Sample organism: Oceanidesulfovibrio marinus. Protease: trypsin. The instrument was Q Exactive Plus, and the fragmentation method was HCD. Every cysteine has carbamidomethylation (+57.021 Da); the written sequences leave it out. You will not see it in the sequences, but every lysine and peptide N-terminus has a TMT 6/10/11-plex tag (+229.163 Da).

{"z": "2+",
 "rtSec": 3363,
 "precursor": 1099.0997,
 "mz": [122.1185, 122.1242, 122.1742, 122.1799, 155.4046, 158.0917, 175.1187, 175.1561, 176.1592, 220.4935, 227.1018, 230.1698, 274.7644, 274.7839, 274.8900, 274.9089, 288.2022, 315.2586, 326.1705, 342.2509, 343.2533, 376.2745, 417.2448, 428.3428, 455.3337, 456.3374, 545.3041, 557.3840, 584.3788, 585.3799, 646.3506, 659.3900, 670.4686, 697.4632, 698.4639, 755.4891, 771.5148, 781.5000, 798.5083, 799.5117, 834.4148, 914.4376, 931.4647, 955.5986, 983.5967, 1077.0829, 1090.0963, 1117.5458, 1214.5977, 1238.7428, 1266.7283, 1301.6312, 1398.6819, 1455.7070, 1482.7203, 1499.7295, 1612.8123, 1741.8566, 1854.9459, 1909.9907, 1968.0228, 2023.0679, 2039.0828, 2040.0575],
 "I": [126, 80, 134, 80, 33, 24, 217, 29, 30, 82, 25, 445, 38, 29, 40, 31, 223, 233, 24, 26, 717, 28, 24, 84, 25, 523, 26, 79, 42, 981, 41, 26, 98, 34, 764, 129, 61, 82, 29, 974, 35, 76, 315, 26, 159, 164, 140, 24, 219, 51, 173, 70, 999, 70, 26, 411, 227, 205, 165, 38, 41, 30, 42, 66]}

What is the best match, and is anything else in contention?
LIEITPSPWPGMTQELR
ID confidence: near certain

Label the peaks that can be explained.
* 1398.6819 = y12
* 585.3799 = b3
* 799.5117 = b5
* 698.4639 = b4
* 343.2533 = b1
* 456.3374 = b2
* 230.1698 = intact tag
* 1499.7295 = y13
* 931.4647 = y8
* 315.2586 = a1
* 1612.8123 = y14
* 288.2022 = y2
* 1214.5977 = y10
* 175.1187 = y1
* 1741.8566 = y15
* 1266.7283 = b9
* 1854.9459 = y16
* 983.5967 = b7
* 1090.0963 = precursor-H2O++
* 670.4686 = a4
* 428.3428 = a2
* 781.5000 = b5-H2O
* 557.3840 = a3
* 914.4376 = y8-NH3
* 1301.6312 = y11
* 771.5148 = a5
* 646.3506 = y5
* 1909.9907 = b15
* 834.4148 = y7
* 2023.0679 = b16
* 545.3041 = y4
* 955.5986 = a7
* 417.2448 = y3
* 1117.5458 = y9
* 158.0917 = y1-NH3

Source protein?
pyruvate carboxylase (E8L03_04525, A0ABX6NCB6), residues 249 to 265.

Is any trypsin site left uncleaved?
Missed sites: 0.

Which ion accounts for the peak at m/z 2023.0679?
What appears at m/z 2023.0679 is b16, namely the first 16 residues (LIEITPSPWPGMTQEL), charge 1+.